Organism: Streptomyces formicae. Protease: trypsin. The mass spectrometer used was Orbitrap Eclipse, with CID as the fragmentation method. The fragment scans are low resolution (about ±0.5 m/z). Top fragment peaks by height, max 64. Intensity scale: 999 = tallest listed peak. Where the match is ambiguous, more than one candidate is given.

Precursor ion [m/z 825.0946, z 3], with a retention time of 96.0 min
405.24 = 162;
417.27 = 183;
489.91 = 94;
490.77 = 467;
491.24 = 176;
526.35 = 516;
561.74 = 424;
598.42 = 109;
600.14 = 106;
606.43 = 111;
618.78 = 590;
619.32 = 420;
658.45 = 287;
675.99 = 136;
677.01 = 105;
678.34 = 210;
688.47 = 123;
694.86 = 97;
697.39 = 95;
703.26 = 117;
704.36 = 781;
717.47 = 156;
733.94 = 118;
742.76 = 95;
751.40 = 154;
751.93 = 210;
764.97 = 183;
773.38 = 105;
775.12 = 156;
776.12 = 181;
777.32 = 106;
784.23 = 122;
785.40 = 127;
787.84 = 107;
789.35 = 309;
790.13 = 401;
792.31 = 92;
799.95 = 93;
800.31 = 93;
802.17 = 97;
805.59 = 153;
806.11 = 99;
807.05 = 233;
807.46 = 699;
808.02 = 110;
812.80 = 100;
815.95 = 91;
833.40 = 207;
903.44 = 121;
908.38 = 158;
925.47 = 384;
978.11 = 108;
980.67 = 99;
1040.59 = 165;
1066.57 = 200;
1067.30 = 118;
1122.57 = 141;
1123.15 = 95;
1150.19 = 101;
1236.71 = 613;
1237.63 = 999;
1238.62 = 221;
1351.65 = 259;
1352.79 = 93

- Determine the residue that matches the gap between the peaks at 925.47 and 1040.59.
  The gap comes to 115.12. The residue that fits is aspartate (D), residue mass 115.03.

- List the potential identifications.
  (tmtpro)-WDQVM(ox)AADPVDPAVLADLAR, 0.99

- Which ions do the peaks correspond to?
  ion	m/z
y6	658.45
y9	925.47
y10	1040.59
y12	1236.71
y12^2	618.78
y13	1351.65
b1	491.24
b2	606.43
b4	833.40
b5^2	490.77
b6^2	526.35
b7	1122.57
b8	1237.63
b10^2	717.47
b11^2	775.12
b19^2	1150.19
b8 13C	1238.62
y13 13C	1352.79

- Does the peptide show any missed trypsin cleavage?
  None were missed.